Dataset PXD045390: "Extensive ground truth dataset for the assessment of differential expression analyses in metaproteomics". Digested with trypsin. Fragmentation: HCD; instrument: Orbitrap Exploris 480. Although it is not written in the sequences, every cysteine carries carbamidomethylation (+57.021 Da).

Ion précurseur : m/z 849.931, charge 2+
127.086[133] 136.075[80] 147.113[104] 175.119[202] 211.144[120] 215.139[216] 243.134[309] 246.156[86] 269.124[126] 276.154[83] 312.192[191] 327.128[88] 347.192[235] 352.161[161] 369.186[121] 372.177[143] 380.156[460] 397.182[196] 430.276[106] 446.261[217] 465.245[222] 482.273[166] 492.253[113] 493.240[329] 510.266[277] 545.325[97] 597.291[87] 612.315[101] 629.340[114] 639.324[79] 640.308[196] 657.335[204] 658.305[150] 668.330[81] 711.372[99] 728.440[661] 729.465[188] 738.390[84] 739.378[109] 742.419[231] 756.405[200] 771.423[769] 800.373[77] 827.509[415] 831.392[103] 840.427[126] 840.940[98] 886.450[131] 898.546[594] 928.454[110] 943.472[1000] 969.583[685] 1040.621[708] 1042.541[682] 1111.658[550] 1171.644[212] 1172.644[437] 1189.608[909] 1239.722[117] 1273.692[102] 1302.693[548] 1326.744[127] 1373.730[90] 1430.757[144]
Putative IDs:
1. GPNGALFVGDPEVVAEK 0.90
Mods: none
Elemental formula: C76H119N19O25
Calculated mass: 1697.8625 Da
Intensity explained: 51%
Bonds covered: 13 of 16
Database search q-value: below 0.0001
Measured neutral mass: 1697.847 Da
Order not shown by the fragments: G1-N3, P11-E12
Peak labels:
147.113  y1 +K
276.154  y2 +E
347.192  y3 +A
446.261  y4 +V
545.325  y5 +V
771.423  y7 +PE
886.450  y8 +D
943.472  y9 +G
1042.541  y10 +V
1189.608  y11 +F
1302.693  y12 +L
1373.730  y13 +A
1430.757  y14 +G
269.124  b3 +GPN
397.182  b5 +GA
510.266  b6 +L
657.335  b7 +F
756.405  b8 +V
928.454  b10 +GD
380.156  b5-NH3
492.253  b6-H2O
493.240  b6-NH3
639.324  b7-H2O
640.308  b7-NH3
738.390  b8-H2O
739.378  b8-NH3
127.086  a2
369.186  a5
482.273  a6
629.340  a7
840.940  prec-H2O++